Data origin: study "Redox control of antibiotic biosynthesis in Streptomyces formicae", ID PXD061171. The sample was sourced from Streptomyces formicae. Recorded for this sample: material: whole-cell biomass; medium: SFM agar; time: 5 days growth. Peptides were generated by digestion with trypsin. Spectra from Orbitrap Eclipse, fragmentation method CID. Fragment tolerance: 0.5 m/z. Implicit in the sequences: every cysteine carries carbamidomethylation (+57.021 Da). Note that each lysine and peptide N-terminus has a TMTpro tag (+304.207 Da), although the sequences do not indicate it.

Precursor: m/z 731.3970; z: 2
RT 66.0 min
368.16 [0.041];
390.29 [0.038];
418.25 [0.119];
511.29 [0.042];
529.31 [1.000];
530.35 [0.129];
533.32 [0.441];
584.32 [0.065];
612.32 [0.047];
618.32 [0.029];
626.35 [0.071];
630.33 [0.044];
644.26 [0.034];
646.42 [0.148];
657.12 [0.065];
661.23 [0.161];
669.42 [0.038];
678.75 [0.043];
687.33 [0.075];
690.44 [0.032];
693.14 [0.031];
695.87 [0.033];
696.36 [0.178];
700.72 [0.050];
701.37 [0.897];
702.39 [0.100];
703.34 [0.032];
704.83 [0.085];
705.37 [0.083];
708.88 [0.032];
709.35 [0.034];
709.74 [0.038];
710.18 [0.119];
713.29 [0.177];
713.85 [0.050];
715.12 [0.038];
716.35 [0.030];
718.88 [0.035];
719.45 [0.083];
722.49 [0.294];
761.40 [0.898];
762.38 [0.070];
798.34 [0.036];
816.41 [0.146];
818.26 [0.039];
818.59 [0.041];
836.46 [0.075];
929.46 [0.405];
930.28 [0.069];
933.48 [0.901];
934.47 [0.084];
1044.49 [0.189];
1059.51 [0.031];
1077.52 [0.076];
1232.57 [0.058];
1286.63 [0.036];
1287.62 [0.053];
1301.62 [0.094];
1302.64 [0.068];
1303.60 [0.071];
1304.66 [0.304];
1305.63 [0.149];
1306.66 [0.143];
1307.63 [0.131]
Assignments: y5 at 529.31, y6 at 644.26, y7 at 701.37, y8 at 816.41, y9 at 929.46, y10 at 1044.49, b1 at 418.25, b2 at 533.32, b3 at 646.42, b4 at 761.40, b5 at 818.59, b6 at 933.48, b8 at 1077.52, b10 at 1287.62, y3-17 at 368.16, y5-18 at 511.29, y6-18 at 626.35, y8-18 at 798.34, b8-18 at 1059.51, a1 at 390.29, a3 at 618.32, prec-18^2 at 722.49, y5 13C at 530.35, y7 13C at 702.39, b4 13C at 762.38, y9 13C at 930.28, b6 13C at 934.47
Match: IDIN[Deamidated]GDGSPLR
Confidence in the match: high, 99%
Mods: deamidation on N4
Formula: C56[13C]7H105N15[15N]2O22
Calculated monoisotopic mass: 1460.7796 Da
Error: -0.1 ppm
Matched intensity: 69%
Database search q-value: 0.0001
Neutral mass: 1460.779 Da
Stretches of unproven order: G7-S8, P9-L10